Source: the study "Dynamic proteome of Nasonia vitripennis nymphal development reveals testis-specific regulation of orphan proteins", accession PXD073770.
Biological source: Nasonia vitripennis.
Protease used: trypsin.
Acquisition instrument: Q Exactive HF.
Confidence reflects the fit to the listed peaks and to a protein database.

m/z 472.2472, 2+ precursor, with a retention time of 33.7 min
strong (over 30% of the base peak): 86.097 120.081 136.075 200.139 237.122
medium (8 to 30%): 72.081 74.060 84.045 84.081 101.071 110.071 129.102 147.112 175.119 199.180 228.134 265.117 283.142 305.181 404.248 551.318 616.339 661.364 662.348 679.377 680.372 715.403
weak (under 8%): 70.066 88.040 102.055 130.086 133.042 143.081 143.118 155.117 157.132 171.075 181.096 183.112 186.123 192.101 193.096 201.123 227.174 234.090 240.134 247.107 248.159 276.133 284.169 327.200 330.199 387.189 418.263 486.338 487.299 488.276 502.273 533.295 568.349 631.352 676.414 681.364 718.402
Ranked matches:
1. TYQFVGTK [99%]
Formula: C44H66N10O13
Theoretical neutral mass: 942.4811 Da
Mass error: -1.3 ppm
Intensity explained: 52%
Backbone bonds with an ion: 6 of 7
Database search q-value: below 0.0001
Order not fixed by the main ion series: T1-Y2
Matched peaks: 237.122 is a2+ | 120.081 is Imm-F | 136.075 is Imm-Y | 679.377 is y6+ | 129.102 is y1-H2O+ | 662.348 is y6-NH3+ | 101.071 is Imm-Q | 551.318 is y5+ | 305.181 is y3+ | 147.112 is y1+ | 72.081 is Imm-V | 74.060 is a1+ | 84.081 is Imm-K-NH3 | 404.248 is y4+ | 84.045 is Imm-Q-NH3 | 265.117 is b2+ | 661.364 is y6-H2O+ | 130.086 is y1-NH3+ | 247.107 is b2-H2O+ | 248.159 is y2+ | 276.133 is int QF